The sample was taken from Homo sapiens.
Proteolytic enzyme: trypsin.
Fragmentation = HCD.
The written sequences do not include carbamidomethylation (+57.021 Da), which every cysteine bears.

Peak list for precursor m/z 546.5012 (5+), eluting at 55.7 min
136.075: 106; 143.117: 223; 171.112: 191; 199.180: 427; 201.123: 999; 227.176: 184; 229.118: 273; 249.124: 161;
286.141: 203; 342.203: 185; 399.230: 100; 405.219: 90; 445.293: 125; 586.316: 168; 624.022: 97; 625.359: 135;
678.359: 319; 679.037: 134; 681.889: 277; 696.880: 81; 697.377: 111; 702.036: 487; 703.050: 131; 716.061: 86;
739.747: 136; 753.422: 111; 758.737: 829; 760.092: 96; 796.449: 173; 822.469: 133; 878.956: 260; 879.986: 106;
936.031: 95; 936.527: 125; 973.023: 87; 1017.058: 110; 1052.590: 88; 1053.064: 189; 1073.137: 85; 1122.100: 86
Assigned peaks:
y4 445.293
y15²⁺ 878.956
y15³⁺ 586.316
y17³⁺ +YI 678.359
y18³⁺ +A 702.036
y20³⁺ +GL 758.737
b2 +IL 227.176
b3 +D 342.203
a2 199.180
DIG internal 286.141
Imm-Y 136.075
Match: ILDIGLAYINHLVERGDYDIAARK (very likely, 90%)
Calculated monoisotopic mass: 2727.4708 Da
Precursor error: -0.4 ppm
Cleavages seen: 7 of 23
From protein: Vacuolar protein sorting-associated protein 41 homolog (VPS41, P49754)